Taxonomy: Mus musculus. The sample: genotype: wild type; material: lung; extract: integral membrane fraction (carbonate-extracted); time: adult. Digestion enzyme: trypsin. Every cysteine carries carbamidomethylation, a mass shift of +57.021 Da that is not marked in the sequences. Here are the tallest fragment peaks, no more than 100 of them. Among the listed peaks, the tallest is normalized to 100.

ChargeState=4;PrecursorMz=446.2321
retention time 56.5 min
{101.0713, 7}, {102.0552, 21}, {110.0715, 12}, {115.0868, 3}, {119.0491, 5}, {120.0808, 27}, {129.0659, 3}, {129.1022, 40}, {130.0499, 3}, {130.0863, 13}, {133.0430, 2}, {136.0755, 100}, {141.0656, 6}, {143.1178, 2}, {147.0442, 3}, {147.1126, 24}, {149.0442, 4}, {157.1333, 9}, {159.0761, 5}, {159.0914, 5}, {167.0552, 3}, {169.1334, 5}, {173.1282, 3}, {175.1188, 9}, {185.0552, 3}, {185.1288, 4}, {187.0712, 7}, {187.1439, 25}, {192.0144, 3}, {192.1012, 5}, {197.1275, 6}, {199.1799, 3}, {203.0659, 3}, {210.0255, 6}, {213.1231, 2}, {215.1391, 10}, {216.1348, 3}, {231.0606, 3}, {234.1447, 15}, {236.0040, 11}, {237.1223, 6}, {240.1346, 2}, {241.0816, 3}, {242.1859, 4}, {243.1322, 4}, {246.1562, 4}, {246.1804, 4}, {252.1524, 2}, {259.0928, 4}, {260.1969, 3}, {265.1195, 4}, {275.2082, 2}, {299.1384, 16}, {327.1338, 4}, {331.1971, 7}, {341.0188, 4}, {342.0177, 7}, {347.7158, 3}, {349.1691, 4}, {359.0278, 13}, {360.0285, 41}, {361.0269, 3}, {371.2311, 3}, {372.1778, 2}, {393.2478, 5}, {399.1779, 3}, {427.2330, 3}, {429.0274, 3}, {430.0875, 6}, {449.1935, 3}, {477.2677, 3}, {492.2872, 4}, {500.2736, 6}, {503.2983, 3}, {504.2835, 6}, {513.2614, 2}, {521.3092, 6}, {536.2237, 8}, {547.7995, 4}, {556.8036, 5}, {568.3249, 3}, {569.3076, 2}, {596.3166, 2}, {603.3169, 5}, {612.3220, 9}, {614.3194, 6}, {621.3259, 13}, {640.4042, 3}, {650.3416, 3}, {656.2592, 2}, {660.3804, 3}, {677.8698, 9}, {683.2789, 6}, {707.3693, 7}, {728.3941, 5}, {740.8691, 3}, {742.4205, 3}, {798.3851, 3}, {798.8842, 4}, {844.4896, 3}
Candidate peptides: {"YYTLEEIQKHKDSK": "near certain"}
Modifications: none; Precursor mass error: -0.2 ppm; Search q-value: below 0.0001; Residues whose order the peaks leave open: I7-Q8
Peak identities: 101.0713 -> immonium Q | 102.0552 -> immonium E | 110.0715 -> immonium H | 129.1022 -> y1-18 | 130.0863 -> y1-17 | 136.0755 -> immonium Y | 147.1126 -> y1 | 216.1348 -> y2-18 | 234.1447 -> y2 | 299.1384 -> a2 | 327.1338 -> b2 | 349.1691 -> y3 | 372.1778 -> int. LEE | 427.2330 -> y7-17(2+) | 477.2677 -> y4 | 492.2872 -> y8(2+) | 547.7995 -> y9-18(2+) | 556.8036 -> y9(2+) | 596.3166 -> y5-18 | 612.3220 -> y10-18(2+) | 614.3194 -> y5 | 621.3259 -> y10(2+) | 677.8698 -> y11(2+) | 728.3941 -> y12(2+) | 742.4205 -> y6
Probable second peptide in the scan: KLEEEGEQFVK, charge 3, m/z 445.90; its peaks: 242.1859 -> b2 | 246.1804 -> y2 | 371.2311 -> b3 | 393.2478 -> y3 | 500.2736 -> b4 | 521.3092 -> y4 | 707.3693 -> y6